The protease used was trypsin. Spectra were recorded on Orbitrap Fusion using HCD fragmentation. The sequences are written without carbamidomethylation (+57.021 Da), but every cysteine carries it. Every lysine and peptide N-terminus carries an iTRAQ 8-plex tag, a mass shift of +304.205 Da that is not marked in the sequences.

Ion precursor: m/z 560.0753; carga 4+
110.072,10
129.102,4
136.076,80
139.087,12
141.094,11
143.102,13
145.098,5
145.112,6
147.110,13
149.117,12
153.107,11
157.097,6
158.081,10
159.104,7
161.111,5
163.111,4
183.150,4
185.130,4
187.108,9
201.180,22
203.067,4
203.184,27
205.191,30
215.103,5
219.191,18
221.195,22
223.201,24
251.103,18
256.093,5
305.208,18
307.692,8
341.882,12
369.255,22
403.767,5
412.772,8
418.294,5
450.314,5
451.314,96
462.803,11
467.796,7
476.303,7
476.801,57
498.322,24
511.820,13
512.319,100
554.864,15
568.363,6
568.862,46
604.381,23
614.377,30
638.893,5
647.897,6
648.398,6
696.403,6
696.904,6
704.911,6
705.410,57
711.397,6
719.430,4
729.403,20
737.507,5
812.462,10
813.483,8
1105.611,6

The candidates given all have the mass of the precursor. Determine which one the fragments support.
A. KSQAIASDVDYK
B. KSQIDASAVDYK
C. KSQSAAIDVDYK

Answer: A

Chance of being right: 0.99
Fragment ions: 136.08 [immonium Y]; 187.11 [int. DV-CO]; 203.07 [int. SD]; 215.10 [int. DV]; 305.21 [intact tag]; 307.69 [y_2++]; 369.26 [b_1++]; 403.77 [b_2-H2O++]; 412.77 [b_2++]; 451.31 [y_1+]; 467.80 [b_3-H2O++]; 476.80 [b_3++]; 512.32 [b_4++]; 568.86 [b_5++]; 604.38 [b_6++]; 614.38 [y_2+]; 638.89 [b_7-H2O++]; 647.90 [b_7++]; 648.40 [b_7++ isotope]; 696.40 [b_8-H2O++]; 696.90 [b_8-H2O++ isotope]; 705.41 [b_8++]; 711.40 [y_3-H2O+]; 729.40 [y_3+]; 737.51 [b_1+]; 812.46 [b_10++]